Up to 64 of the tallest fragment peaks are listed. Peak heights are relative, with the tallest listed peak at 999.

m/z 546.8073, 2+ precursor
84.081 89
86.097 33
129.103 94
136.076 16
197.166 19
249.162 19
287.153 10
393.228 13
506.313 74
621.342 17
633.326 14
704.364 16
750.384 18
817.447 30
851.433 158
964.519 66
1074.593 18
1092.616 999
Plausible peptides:
  KITEDFRAL [0.99]
Modified residues: none; Molecular formula: C49H81N13O15; Calculated mass: 1091.5975 Da; Backbone bonds with an ion: 5 of 8; Source protein: Acyl-CoA 6-desaturase (FADS2, O95864); Location: 108-116; Organism: Homo sapiens
Peak labels:
1092.616: precursor
851.433: y7
84.081: K-17 immonium
506.313: y4
964.519: y8
86.097: L/I immonium
750.384: y6
621.342: y5

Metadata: The sample was obtained from Homo sapiens. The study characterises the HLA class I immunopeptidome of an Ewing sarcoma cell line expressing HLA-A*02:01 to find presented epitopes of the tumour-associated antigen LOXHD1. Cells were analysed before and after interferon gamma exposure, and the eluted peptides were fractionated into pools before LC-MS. Recorded for this sample: run type: fraction series; strain: SK-N-MC expressing HLA-A*02:01; material: cells; health: Ewing sarcoma; treatment: untreated; extract: HLA class I peptides (bb7.2 immunoprecipitation); fraction: 10. Protease: none. Which instrument? Orbitrap Fusion.